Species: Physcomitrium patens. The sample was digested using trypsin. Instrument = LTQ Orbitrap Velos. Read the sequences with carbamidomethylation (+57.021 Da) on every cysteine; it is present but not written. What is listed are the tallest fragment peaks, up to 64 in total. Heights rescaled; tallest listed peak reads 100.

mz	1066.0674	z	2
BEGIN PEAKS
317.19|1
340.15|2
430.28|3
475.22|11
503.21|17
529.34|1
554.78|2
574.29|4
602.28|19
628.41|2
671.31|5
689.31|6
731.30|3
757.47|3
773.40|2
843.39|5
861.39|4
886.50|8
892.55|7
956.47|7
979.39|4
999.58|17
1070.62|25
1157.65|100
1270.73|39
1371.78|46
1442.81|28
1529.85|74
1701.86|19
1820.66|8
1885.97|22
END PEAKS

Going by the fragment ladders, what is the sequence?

Precursor neutral mass is 2130.120 Da (m/z 1066.0674, charge state 2+).

The y ladder begins at 19.018 (water plus a proton) and is read from the C-terminus:
y ion 317.19: +298.17 = an unread stretch
y ion 430.28: +113.09 = L/I
y ion 529.34: +99.06 = V
y ion 628.41: +99.07 = V
y ion 757.47: +129.06 = E
y ion 886.50: +129.03 = E
y ion 999.58: +113.08 = L/I
y ion 1070.62: +71.04 = A
y ion 1157.65: +87.03 = S
y ion 1270.73: +113.08 = L/I
y ion 1371.78: +101.05 = T
y ion 1442.81: +71.03 = A
y ion 1529.85: +87.04 = S
Difference between MH+ and the last y ion: 601.28 = an unread stretch

b series, reading in from the N-terminus, initial value a proton (1.007):
b ion 340.15: +339.14 = an unread stretch
b ion 503.21: +163.06 = Y
b ion 602.28: +99.07 = V
b ion 689.31: +87.03 = S
b ion 861.39: +172.08 = a mass that would fit A + T
b ion 1701.86: +840.47 = an unread stretch
b ion 1885.97: +184.11 = a mass that would fit A + L/I
From the last b ion to the whole peptide (MH+, less water): 227.15 = a mass that would fit A + R, or K + V, or L/I + N, or Q + V

The complement of y 317.19 lies 71.03 from b 1885.97: A

These steps get as far as <gap 339.14>YVSATLSALEEVVLA<gap 227.15>, leaving the gaps open. I and L are not distinguished.

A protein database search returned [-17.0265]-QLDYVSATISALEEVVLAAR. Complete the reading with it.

The gap of 339.14 is [-17.0265]-QLD, calculated 339.143.
The gap of 227.15 is AR, calculated 227.138.
The whole peptide comes to 2130.121 Da, against 2130.120 measured.

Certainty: confident, 99%
Identified fragments: 317.19 y3 +AAR; 430.28 y4 +L; 529.34 y5 +V; 628.41 y6 +V; 757.47 y7 +E; 886.50 y8 +E; 999.58 y9 +L; 1070.62 y10 +A; 1157.65 y11 +S; 1270.73 y12 +I; 1371.78 y13 +T; 1442.81 y14 +A; 1529.85 y15 +S; 340.15 b3 +[-17.0265]-QLD; 503.21 b4 +Y; 602.28 b5 +V; 689.31 b6 +S; 861.39 b8 +AT; 1701.86 b16; 1885.97 b18 +LA; 671.31 b6-H2O; 843.39 b8-H2O; 956.47 b9-H2O; 475.22 a4; 574.29 a5